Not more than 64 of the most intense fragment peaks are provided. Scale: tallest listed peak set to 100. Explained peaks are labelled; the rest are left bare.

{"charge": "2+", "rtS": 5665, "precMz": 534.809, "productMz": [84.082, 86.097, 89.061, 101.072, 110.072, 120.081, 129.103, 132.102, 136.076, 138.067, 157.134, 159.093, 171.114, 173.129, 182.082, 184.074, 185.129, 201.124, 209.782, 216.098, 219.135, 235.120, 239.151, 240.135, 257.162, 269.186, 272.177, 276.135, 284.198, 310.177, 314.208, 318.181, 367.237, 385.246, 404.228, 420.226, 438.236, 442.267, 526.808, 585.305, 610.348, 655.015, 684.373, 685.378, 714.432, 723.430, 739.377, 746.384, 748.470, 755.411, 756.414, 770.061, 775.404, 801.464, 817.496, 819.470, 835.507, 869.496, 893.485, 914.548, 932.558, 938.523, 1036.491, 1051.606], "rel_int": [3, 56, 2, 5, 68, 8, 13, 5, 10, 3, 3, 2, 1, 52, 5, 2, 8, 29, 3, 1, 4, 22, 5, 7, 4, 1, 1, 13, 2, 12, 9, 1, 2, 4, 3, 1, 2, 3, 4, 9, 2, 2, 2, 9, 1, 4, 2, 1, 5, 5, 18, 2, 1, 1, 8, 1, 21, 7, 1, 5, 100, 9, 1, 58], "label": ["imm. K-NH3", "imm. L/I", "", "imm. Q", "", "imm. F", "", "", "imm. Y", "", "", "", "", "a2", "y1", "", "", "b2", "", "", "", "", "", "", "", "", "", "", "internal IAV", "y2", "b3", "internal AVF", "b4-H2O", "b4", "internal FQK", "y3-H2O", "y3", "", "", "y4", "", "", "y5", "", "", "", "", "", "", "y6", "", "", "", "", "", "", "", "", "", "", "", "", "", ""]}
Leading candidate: SLIAVFQKY [99%]
PTMs: none | Chemical formula: C52H81N11O13 | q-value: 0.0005 | Protein's organism: Homo sapiens | Precursor neutral mass: 1067.603 Da | Order not fixed by the main ion series: S1-L2

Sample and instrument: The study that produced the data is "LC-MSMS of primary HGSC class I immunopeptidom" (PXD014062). Organism of origin: Homo sapiens. Experimental condition: material: ovarian tumor tissue; clinical group: high-grade serous ovarian carcinoma; extract: MHC class I immunoprecipitated peptides (W6/32). Note that the peptides were measured with no protease digestion. Instrument = Q Exactive HF.